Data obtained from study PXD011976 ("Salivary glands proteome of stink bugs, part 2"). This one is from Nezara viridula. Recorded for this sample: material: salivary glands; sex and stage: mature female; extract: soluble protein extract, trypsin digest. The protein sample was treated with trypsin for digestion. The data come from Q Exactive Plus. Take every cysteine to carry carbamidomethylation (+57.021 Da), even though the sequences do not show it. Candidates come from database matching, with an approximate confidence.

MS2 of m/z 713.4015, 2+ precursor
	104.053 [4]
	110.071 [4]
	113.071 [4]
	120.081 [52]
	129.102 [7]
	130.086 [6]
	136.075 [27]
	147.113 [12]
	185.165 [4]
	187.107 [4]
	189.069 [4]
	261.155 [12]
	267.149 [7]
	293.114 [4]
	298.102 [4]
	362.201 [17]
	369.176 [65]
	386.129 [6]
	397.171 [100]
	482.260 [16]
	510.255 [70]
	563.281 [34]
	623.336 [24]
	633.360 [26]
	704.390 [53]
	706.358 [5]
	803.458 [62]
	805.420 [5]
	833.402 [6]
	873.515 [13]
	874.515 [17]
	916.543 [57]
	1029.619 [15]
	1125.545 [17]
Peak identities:
147.11	y(1) +K
261.16	y(2) +N
362.20	y(3) +T
633.36	y(6) +GTL
704.39	y(7) +A
803.46	y(8) +V
916.54	y(9) +I
1029.62	y(10) +I
298.10	b(3) +(pyro)-QAD
397.17	b(4) +V
510.26	b(5) +I
623.34	b(6) +I
129.10	y(1)-H2O
130.09	y(1)-NH3
369.18	a(4)
482.26	a(5)
Top hit: (pyro)-QADVIIVAGTLTNK (confidence 99%)
Modified residues: cyclisation to pyroglutamate on the N-terminus
Formula: C63H108N16O21
Theoretical neutral mass: 1424.7875 Da
Bonds covered: 9 of 13
From protein: Probable NADH dehydrogenase [ubiquinone] iron-sulfur protein 7, mitochondrial (NEZAVI_LOCUS3668, A0A9P0H3M3)
Protein positions: 111-124
Order not fixed by the main ion series: Q1-D3, G9-L11